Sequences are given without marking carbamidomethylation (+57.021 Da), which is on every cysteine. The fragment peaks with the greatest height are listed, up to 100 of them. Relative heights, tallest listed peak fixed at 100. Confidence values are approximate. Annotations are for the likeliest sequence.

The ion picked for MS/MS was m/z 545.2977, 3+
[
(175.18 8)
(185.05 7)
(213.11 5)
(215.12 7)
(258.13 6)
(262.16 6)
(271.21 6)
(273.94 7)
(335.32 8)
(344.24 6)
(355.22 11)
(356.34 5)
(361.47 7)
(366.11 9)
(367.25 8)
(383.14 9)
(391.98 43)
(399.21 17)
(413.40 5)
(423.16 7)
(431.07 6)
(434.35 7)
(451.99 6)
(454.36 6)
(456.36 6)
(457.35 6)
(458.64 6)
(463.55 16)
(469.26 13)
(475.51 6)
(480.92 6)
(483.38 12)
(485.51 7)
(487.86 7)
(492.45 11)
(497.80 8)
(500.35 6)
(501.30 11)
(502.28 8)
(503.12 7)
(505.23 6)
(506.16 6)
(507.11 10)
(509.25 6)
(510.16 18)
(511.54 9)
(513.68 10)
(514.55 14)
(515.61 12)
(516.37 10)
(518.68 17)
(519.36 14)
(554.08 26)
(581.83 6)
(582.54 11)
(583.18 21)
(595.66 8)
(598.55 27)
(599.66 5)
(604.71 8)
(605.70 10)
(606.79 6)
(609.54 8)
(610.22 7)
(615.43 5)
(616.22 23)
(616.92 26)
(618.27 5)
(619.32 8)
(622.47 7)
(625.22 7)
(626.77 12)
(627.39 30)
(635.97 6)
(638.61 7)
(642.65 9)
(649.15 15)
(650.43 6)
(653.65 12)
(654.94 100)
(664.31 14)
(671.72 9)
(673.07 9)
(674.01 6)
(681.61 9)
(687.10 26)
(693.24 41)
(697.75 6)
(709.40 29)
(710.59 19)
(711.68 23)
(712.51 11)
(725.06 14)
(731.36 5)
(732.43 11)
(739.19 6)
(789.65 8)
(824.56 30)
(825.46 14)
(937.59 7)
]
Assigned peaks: 175.18: y1+ +R, 262.16: y2+ +S, 399.21: y3+ +H, 709.40: y5+ +YF, 824.56: y6+ +D, 937.59: y7+ +L, 469.26: y7++, 483.38: b4+, 598.55: b5+ +D, 463.55: b8++ +VLD, 687.10: b11++ +YFH, 355.22: b3+ or y5++, 599.66: b5+ M+1, 825.46: y6+ M+1
What it could be:
1. RVVKDVLDYFHSR, near certain
PTMs: none
Molecular formula: C74H116N22O20
Calculated monoisotopic mass: 1632.8736 Da
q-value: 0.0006
Stretches of unproven order: R1-K4, Y9-F10

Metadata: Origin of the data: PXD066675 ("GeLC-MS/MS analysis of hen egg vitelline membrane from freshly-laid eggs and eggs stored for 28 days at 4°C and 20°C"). The sample comes from Gallus gallus. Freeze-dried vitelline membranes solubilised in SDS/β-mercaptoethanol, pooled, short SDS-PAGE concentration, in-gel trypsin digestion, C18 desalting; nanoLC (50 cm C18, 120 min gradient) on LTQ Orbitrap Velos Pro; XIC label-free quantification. Recorded for this sample: strain: Lohmann Tradition laying hens; material: egg vitelline membrane; time: 28 days storage; treatment: storage at 4 °C. Protease used: trypsin. The experiment used LTQ Orbitrap Velos as its mass spectrometer. Fragment tolerance: 0.5 m/z.